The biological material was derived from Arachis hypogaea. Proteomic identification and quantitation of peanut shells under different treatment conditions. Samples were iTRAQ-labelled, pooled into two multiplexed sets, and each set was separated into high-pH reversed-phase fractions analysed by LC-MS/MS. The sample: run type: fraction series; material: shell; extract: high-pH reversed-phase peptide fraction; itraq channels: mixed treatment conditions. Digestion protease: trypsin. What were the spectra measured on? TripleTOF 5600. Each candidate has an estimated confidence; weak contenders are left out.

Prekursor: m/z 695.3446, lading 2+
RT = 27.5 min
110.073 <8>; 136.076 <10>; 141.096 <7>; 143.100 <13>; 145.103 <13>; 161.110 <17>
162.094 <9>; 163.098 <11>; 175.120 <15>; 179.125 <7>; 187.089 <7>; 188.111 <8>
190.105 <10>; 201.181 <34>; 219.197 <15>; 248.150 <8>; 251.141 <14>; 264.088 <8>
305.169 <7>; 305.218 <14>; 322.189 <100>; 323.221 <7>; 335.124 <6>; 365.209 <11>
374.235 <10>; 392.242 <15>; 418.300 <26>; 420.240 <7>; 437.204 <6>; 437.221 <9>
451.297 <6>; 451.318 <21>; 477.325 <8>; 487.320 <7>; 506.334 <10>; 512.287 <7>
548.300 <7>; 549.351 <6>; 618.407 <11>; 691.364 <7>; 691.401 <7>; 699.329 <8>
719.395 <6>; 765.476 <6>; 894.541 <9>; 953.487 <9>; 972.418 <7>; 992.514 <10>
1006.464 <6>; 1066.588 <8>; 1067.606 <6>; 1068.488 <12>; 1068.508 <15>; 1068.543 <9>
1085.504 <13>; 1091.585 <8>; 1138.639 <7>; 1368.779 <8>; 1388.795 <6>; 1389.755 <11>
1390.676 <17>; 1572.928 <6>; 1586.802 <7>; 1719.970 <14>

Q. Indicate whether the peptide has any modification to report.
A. Yes, an iTRAQ 8-plex tag on the N-terminus and deamidation on N7.

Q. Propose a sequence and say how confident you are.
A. {"(+304.21)-ISADFDN(+0.98)FR": "99%"}

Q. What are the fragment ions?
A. 322.189 [y2]; 418.300 [b1]; 175.120 [y1]; 1068.508 [b7]; 305.218 [cleaved tag]; 437.221 [y3]; 953.487 [b6]; 699.329 [y5]; 477.325 [a2]; 487.320 [b2-H2O]; 972.418 [y8]; 691.401 [b4]

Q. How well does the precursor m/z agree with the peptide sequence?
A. Calculation gives m/z 695.3512, hence an error of -9.5 ppm.

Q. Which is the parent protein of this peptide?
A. GrpE protein homolog (Ahy_B10g101863, A0A444X0M6), residues 169 to 177 (shared; other genes: 4).

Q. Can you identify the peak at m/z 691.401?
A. m/z 691.401 is b4: the first 4 residues (ISAD), charge 1+.